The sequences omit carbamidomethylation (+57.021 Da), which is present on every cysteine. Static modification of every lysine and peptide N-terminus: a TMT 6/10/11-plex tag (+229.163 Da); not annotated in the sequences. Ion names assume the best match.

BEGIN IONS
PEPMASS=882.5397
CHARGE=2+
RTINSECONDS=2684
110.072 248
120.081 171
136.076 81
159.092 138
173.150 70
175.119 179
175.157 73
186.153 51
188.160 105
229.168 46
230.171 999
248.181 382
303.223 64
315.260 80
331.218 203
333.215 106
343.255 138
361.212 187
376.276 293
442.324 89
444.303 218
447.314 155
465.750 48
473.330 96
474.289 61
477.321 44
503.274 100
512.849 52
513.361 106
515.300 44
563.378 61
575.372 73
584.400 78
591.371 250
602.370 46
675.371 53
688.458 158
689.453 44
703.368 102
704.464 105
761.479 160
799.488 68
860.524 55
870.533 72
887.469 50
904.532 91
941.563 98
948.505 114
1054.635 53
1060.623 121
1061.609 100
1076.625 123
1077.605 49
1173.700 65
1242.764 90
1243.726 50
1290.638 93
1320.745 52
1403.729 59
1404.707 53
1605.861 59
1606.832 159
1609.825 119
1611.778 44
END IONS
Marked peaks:
376.28  y1 +K
447.31  y2 +A
575.37  y3 +Q
688.46  y4 +L
904.53  y6 +TN[Deamidated]
1060.62  y8 +GV
1173.70  y9 +L
331.22  b1 +T
444.30  b2 +L
591.37  b3 +F
761.48  b5 +LG
1076.63  b8 +VTN[Deamidated]
303.22  a1
563.38  a3
120.08  imm(F)
230.17  tag ion
Proposed peptide: TLFLGVTN[Deamidated]LQAK
Match confidence: confident, 98%
Elemental formula: C76[13C]8H140N16[15N]2O22
Precursor mass error: +2.8 ppm
Cleavages seen: 10 of 11
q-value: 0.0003
Species: Homo sapiens
Neutral mass: 1763.065 Da
Residues whose order the peaks leave open: T7-N8

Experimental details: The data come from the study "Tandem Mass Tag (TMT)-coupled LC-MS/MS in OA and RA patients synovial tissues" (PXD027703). The biological material was derived from Homo sapiens. Experimental condition: run type: fraction series; material: synovial tissue; mixed groups: rheumatoid arthritis pools and osteoarthritis pools; extract: high pH reversed-phase peptide fraction. The protease used was trypsin. Instrument: Q Exactive, HCD.